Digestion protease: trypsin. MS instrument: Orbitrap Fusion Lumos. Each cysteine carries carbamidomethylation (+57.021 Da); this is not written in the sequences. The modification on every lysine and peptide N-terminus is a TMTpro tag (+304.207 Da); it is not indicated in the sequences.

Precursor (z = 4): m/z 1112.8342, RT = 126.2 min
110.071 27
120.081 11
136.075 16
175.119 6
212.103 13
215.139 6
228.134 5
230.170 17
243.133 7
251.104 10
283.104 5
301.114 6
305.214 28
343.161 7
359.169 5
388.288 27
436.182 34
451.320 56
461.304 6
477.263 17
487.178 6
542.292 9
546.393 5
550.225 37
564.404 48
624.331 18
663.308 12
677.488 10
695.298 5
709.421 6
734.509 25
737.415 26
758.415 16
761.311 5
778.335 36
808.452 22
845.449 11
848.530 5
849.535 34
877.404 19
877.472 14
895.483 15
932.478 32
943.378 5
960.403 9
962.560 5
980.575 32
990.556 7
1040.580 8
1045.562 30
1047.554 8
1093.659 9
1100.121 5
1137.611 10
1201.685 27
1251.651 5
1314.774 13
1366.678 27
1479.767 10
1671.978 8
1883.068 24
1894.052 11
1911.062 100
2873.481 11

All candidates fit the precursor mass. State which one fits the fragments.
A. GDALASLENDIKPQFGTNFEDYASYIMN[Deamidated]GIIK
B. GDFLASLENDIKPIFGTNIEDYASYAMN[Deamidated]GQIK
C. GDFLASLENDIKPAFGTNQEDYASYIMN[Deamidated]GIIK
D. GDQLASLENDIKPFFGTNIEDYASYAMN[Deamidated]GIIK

Chosen: C (GDFLASLENDIKPAFGTNQEDYASYIMN[Deamidated]GIIK). b and y ions with a match: 8 for A, 11 for B, 17 for C and 7 for D.

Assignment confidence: 99%
Peak labels: immonium F = 120.08, immonium Y = 136.08, tag ion = 305.21, internal-NDI = 343.16, y(1) = 451.32, b(2) = 477.26, internal-NQED = 487.18, y(2)-H2O = 546.39, y(2) = 564.40, b(3) = 624.33, y(3) = 677.49, a(4) = 709.42, y(4) = 734.51, b(4) = 737.42, b(5) = 808.45, y(5) = 849.54, b(6)-H2O = 877.47, b(6) = 895.48, y(6) = 980.58, b(7)-H2O = 990.56, b(14)++ = 1040.58, y(7) = 1093.66, b(8) = 1137.61, b(9) = 1251.65, b(10) = 1366.68, b(11) = 1479.77, b(12)-H2O = 1894.05